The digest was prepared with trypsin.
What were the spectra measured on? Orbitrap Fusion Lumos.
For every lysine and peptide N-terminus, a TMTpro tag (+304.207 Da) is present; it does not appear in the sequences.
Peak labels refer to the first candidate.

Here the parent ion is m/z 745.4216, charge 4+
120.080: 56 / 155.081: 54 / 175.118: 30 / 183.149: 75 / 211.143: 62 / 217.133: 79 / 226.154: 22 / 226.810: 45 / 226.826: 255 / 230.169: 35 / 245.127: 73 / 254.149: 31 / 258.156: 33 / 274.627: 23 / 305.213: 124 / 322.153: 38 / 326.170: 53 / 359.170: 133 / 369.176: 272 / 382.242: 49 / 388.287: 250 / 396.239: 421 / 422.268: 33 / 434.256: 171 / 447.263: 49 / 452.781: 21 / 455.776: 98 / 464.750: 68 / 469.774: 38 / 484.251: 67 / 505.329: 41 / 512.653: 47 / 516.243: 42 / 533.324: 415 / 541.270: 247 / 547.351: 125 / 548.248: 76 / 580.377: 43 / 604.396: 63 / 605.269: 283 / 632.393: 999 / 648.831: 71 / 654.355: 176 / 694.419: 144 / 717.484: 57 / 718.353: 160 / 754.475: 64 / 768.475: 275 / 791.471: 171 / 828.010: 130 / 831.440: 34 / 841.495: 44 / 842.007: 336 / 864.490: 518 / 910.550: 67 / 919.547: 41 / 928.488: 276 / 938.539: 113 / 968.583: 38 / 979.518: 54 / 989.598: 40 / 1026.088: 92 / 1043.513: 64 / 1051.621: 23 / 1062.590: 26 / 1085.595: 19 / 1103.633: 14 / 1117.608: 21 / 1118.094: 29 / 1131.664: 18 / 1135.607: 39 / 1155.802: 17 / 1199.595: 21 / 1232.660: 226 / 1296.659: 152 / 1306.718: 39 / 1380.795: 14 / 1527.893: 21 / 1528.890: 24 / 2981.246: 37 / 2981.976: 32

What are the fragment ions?
y1 +R at 175.118; y2 +M(+15.99) at 322.153; y4 +PE at 548.248; y4 2+ at 274.627; y5 +G at 605.269; y6 +L at 718.353; y7 +L at 831.440; y8 +P at 928.488; y8 2+ at 464.750; y9 +D at 1043.513; y11 +GV at 1199.595; y12 +P at 1296.659; y12 2+ at 648.831; y17 2+ at 1117.608; b1 +E at 434.256; b2 +V at 533.324; b3 +V at 632.393; b6 +LPF at 989.598; b7 +N at 1103.633; b8 2+ +K at 768.475; b9 2+ +F at 842.007; b12 2+ +PGV at 968.583; b13 2+ +D at 1026.088; y2-CH4SO at 258.156; y4-CH4SO at 484.251; y5-CH4SO at 541.270; y6-CH4SO at 654.355; y8-CH4SO at 864.490; y9-CH4SO at 979.518; y11-CH4SO at 1135.607; y12-CH4SO at 1232.660; y17-CH4SO 2+ at 1085.595; a2 at 505.329; a3 at 604.396; int(PG) at 155.081; int(LP-CO) at 183.149; int(LP) at 211.143; int(PF-CO) at 217.133; int(PF) at 245.127; int(PGV) at 254.149; int(DPL) at 326.170; int(PFN) at 359.170; int(PGVD) at 369.176; int(NK) at 547.351; int(KF) at 580.377; int(FNK) at 694.419; int(PFNK) at 791.471; int(PFNKF) at 938.539; immonium F at 120.080; whole tag at 305.213

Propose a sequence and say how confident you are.
EVVLPFNKFPGVDPLLGPEM(+15.99)R 0.99